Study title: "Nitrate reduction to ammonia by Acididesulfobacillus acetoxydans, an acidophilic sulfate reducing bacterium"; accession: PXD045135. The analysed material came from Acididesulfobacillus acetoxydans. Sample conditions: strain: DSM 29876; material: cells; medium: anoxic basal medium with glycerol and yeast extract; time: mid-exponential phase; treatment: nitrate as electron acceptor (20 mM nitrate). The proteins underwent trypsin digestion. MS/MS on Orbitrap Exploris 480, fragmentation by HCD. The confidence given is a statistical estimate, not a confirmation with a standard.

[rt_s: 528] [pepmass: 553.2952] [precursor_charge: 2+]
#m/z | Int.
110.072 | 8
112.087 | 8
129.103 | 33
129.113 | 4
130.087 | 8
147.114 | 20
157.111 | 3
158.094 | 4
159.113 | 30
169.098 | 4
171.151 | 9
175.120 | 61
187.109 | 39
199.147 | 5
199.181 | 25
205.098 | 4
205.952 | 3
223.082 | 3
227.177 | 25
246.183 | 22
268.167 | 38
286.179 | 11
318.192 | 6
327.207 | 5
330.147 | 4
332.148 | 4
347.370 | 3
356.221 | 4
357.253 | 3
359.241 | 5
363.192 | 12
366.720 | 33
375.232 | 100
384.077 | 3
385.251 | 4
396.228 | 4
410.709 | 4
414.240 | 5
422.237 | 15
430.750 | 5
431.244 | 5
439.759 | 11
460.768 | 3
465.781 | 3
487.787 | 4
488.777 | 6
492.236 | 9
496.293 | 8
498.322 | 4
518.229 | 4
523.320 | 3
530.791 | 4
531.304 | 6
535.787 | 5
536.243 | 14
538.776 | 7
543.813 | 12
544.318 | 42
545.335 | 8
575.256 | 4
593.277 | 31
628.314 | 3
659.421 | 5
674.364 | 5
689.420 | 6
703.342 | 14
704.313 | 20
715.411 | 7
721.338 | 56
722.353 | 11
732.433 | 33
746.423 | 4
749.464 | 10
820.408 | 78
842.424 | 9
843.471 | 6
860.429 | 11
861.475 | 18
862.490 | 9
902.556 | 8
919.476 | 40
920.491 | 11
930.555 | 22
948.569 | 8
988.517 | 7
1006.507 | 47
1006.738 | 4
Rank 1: VSVVQTETDK (prob. 99%)
Modified residues: none; Monoisotopic mass: 1104.5663 Da; Bond coverage: 8 of 9; Protein: RNA-binding protein KhpA (khpA, A0A8S0WQL9); Location: 19-28; Organism: Acididesulfobacillus acetoxydans; Precursor neutral mass: 1104.576 Da; Order taken from the database: T8-D9
Assignments:
m/z 820.408: y7
m/z 721.338: y6
m/z 1006.507: y9
m/z 919.476: y8
m/z 187.109: b2
m/z 268.167: b3-H2O
m/z 129.103: y1-H2O
m/z 593.277: y5
m/z 159.113: a2
m/z 704.313: y6-NH3
m/z 147.114: y1
m/z 703.342: y6-H2O
m/z 363.192: y3
m/z 286.179: b3
m/z 492.236: y4
m/z 130.087: y1-NH3
m/z 988.517: y9-H2O
m/z 327.207: int(VVQ)
m/z 414.240: int(SVVQ)
m/z 385.251: b4
m/z 169.098: b2-H2O
m/z 410.709: y7(2+)
m/z 575.256: y5-H2O
m/z 332.148: int(TET)
m/z 357.253: a4